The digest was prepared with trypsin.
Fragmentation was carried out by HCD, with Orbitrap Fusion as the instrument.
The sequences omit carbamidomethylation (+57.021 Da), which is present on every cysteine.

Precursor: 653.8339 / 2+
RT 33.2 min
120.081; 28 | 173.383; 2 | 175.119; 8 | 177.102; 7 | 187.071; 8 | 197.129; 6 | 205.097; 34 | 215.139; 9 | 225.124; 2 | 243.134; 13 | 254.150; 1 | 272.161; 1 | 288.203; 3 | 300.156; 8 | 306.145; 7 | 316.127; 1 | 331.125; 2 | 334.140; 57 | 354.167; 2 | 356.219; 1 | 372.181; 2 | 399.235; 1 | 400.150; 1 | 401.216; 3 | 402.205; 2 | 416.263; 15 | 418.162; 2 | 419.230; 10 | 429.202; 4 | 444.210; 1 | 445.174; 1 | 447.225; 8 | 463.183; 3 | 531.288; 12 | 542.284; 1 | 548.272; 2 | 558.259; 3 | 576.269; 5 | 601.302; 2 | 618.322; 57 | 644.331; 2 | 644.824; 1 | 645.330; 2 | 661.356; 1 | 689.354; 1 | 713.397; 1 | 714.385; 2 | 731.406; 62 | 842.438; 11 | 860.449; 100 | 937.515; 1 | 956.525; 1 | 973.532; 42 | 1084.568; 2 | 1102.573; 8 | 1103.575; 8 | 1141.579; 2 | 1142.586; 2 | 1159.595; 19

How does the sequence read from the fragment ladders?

For precursor m/z 653.8339 and charge 2+: neutral mass 1305.653 Da.

Stepping through the y ions from the C-terminus, beginning from water plus a proton (19.018):
y1 175.119: +156.101 = R
y2 288.203: +113.084 = L/I
y3 416.263: +128.060 = Q
y4 531.288: +115.025 = D
y5 618.322: +87.034 = S
y6 731.406: +113.084 = L/I
y7 860.449: +129.043 = E
y8 973.532: +113.083 = L/I
y9 1102.573: +129.041 = E
y10 1159.595: +57.022 = G
Gap between the last y ion and the whole peptide (MH+): 147.07 = F

Start at 1.007 (a proton) and follow the b series from the N-terminus:
b2 205.097: +204.090 = a gap, perhaps F + G
b3 334.140: +129.043 = E
b4 447.225: +113.085 = L/I
b5 576.269: +129.044 = E
b6 689.354: +113.085 = L/I

The peptide comes out as FGEIELSDQLR, calculated mass 1305.656 Da. The steps do not tell L from I, so the letters chosen there are not shown by the ladders.

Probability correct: 99%
Identified fragments:
| m/z | ion |
|---|---|
| 120.081 | imm. F |
| 175.119 | y1 |
| 177.102 | a2 |
| 187.071 | int(GE) |
| 205.097 | b2 |
| 215.139 | int(EI-CO) |
| 225.124 | int(EI-H2O) |
| 243.134 | int(EI) |
| 288.203 | y2 |
| 300.156 | int(GEI) |
| 306.145 | a3 |
| 316.127 | b3-H2O |
| 331.125 | int(SDQ) |
| 334.140 | b3 |
| 356.219 | int(IEL) |
| 399.235 | y3-NH3 |
| 416.263 | y3 |
| 419.230 | a4 |
| 429.202 | int(GEIE) |
| 444.210 | int(LSDQ) |
| 447.225 | b4 |
| 531.288 | y4 |
| 548.272 | a5 |
| 558.259 | b5-H2O |
| 576.269 | b5 |
| 618.322 | y5 |
| 645.330 | prec-NH3++ |
| 661.356 | a6 |
| 689.354 | b6 |
| 713.397 | y6-H2O |
| 714.385 | y6-NH3 |
| 731.406 | y6 |
| 842.438 | y7-H2O |
| 860.449 | y7 |
| 973.532 | y8 |
| 1084.568 | y9-H2O |
| 1102.573 | y9 |
| 1103.575 | y9 isotope |
| 1141.579 | y10-H2O |
| 1142.586 | y10-H2O isotope |
| 1159.595 | y10 |